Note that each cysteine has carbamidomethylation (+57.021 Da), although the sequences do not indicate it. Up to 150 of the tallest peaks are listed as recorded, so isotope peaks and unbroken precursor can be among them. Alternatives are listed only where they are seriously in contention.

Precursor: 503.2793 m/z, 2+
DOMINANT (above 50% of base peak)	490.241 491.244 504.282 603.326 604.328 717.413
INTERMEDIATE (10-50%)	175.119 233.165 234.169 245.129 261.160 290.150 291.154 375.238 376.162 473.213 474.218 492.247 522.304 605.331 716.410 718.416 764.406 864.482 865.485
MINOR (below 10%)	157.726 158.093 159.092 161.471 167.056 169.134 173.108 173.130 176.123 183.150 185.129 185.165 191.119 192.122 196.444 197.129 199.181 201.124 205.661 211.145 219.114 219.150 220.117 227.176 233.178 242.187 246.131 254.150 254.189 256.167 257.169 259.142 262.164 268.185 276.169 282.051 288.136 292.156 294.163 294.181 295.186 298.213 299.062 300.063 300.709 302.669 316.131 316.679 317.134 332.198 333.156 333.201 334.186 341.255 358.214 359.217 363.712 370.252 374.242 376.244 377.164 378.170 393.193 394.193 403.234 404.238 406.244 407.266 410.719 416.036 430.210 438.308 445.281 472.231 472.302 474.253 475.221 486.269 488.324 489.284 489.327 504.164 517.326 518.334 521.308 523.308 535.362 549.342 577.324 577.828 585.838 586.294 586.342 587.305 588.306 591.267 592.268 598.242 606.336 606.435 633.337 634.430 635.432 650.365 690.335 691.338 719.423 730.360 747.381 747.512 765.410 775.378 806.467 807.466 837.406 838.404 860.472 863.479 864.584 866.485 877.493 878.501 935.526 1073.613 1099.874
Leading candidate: AAFLLPW[Dioxidation]R - 90%
Molecular formula: C49H72N12O11
Matched intensity: 29%
Bond coverage: 6 of 7
Source protein: Uncharacterized protein (CHLRE_10g452450v5, A0A2K3DB95)
Stretches of unproven order: none
Fragment ions: 175.119 = y1+ +R; 393.193 = y2+ +W[Dioxidation]; 490.241 = y3+ +P; 603.326 = y4+ +L; 716.410 = y5+ +L; 863.479 = y6+ +F; 290.150 = b3+ +AAF; 403.234 = b4+ +L; 158.093 = y1-NH3+; 376.162 = y2-NH3+; 472.231 = y3-H2O+; 473.213 = y3-NH3+; 586.294 = y4-NH3+; 375.238 = a4+; 332.198 = int AFL; 374.242 = int FLL; 445.281 = int AFLL; 159.092 = Imm-W; 176.123 = y1+ isotope; 376.244 = a4+ isotope

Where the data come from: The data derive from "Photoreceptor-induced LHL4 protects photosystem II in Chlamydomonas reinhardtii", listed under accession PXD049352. Derived from Chlamydomonas reinhardtii. Protease for the digest: trypsin. The peptides were measured on Orbitrap Exploris 480.